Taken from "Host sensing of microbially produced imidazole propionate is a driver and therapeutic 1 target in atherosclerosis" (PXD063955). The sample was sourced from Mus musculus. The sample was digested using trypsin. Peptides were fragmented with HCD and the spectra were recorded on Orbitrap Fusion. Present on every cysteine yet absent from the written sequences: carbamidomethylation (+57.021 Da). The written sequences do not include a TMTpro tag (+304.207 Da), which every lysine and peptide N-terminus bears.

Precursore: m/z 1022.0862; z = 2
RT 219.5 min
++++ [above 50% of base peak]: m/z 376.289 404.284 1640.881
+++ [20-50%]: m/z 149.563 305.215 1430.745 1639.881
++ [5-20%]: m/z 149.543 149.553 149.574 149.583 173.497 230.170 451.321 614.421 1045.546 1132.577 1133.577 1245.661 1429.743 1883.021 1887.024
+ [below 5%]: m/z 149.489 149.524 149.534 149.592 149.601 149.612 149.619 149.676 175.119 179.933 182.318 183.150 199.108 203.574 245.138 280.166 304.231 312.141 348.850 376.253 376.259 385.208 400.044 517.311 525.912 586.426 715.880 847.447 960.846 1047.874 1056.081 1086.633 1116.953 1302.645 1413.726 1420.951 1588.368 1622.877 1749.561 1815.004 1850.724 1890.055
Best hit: VPLPSLSPTMQAGTIAR, secure
Elemental formula: C84[13C]7H156N22[15N]2O26S | Precursor error: +2.9 ppm | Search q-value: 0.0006 | Protein: Dihydrolipoyllysine-residue acetyltransferase component of pyruvate dehydrogenase complex, mitochondrial (Dlat, Q8BMF4) | Residues: 93-109 | Measured neutral mass: 2042.158 Da
Peak labels: y1 175.119, y5 517.311, y8 847.447, y10 1045.546, y11 1132.577, y12 1245.661, y14 1429.743, y16 1639.881, b1 404.284, b3 614.421, a1 376.289, a3 586.426, internal-PT 199.108, internal-PSLS 385.208, whole tag 305.215, y11 M+1 1133.577, y14 M+1 1430.745